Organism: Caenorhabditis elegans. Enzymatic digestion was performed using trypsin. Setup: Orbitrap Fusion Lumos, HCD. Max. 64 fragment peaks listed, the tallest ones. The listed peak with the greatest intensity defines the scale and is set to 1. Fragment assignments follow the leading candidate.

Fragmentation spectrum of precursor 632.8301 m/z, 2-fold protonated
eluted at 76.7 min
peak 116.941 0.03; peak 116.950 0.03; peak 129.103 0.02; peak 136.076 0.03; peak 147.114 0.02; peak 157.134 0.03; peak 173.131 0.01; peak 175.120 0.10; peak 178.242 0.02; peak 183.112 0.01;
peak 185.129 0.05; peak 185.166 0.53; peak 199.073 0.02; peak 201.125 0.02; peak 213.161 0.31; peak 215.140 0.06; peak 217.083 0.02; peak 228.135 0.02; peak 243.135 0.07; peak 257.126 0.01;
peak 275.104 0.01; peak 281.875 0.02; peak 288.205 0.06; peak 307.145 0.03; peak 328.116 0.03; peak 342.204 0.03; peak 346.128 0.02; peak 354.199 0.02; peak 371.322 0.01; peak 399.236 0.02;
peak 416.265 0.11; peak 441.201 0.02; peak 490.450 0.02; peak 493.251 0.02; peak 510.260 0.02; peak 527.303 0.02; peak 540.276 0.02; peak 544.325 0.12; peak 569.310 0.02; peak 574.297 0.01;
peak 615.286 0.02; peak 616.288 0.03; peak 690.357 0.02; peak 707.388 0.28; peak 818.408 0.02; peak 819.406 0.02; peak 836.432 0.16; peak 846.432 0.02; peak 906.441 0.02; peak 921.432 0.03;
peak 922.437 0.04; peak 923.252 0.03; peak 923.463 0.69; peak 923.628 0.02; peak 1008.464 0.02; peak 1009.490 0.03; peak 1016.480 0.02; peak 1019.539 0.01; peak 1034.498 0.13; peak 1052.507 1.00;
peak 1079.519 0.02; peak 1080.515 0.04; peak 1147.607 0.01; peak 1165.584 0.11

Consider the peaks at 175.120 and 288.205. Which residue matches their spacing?
The residue matching the gap of 113.085 is leucine or isoleucine (L/I), residue mass 113.084.

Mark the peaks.
175.12 [y1]; 288.21 [y2]; 416.27 [y3]; 544.33 [y4]; 707.39 [y5]; 354.20 [y5 2+]; 836.43 [y6]; 923.46 [y7]; 1052.51 [y8]; 1165.58 [y9]; 213.16 [b2]; 342.20 [b3]; 399.24 [y3-NH3]; 690.36 [y5-NH3]; 819.41 [y6-NH3]; 906.44 [y7-NH3]; 1034.50 [y8-H2O]; 574.30 [y9-H2O 2+]; 185.17 [a2]; 199.07 [internal ES-H2O]; 215.14 [internal LE-CO]; 217.08 [internal ES]; 243.14 [internal LE]; 257.13 [internal QQ]; 328.12 [internal ESE-H2O]; 346.13 [internal ESE]; 136.08 [Imm-Y]

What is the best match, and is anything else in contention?
* VLESEYQQLR, 99%

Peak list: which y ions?
y1, y2, y3, y4, y5, y6, y7, y8 and y9.

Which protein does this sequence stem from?
Microtubule-actin cross-linking factor 1 (vab-10, A0A1N7SYP3), residues 738 to 747 (shared; other genes: 2).

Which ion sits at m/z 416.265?
Ion y3 is the peak at m/z 416.265: the last 3 residues (QLR), charge 1+.